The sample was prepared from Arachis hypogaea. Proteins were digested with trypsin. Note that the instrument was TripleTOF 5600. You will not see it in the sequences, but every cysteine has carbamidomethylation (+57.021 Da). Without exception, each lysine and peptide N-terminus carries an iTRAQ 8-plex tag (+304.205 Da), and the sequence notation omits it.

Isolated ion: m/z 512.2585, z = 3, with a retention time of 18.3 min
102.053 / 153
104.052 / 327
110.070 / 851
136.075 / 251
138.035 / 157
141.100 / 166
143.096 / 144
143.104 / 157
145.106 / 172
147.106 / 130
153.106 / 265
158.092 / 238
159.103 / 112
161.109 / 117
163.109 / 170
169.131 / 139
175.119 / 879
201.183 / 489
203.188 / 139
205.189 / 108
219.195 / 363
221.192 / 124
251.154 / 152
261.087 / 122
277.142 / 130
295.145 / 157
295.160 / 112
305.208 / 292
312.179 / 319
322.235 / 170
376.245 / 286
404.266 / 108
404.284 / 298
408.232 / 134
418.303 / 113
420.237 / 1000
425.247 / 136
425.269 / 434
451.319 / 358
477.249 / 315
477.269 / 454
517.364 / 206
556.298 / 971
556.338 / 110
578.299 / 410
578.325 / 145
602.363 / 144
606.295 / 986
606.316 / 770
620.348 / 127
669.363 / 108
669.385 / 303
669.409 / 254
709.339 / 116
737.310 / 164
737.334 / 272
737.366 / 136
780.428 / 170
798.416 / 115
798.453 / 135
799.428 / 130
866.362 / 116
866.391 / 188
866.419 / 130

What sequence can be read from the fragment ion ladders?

With m/z 512.2585 and charge 3+, the precursor has a neutral mass of 1533.754 Da.

Series: y; read from: C-terminus; start: water plus a proton (19.018):
y1 175.119: +156.101 = R
y2 312.179: +137.060 = H
y3 425.269: +113.090 = L/I
y4 556.298: +131.029 = M
y5 669.385: +113.087 = L/I
y6 798.416: +129.031 = E
Remainder from the last y ion to MH+: 736.34 = a gap of unknown composition

b series, read from the N-terminus, beginning at a proton (1.007):
b1 420.237: +419.230 = D with the terminal +304.21
b2 477.269: +57.032 = G
b3 606.295: +129.026 = E
b4 737.334: +131.039 = M
b5 866.391: +129.057 = E

The peptide in the match is DGEMELMLHR, at 1533.759 Da by calculation. Telling L from I takes more than these masses.

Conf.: 0.99
Peaks accounted for:
| m/z | ion |
|---|---|
| 102.05 | immonium E |
| 104.05 | immonium M |
| 110.07 | immonium H |
| 158.09 | y1-17 |
| 175.12 | y1 |
| 261.09 | internal EM |
| 312.18 | y2 |
| 408.23 | y3-17 |
| 420.24 | b1 |
| 425.27 | y3 |
| 477.27 | b2 |
| 556.30 | y4 |
| 578.30 | a3 |
| 606.30 | b3 |
| 669.39 | y5 |
| 737.33 | b4 |
| 780.43 | y6-18 |
| 798.42 | y6 |
| 866.39 | b5 |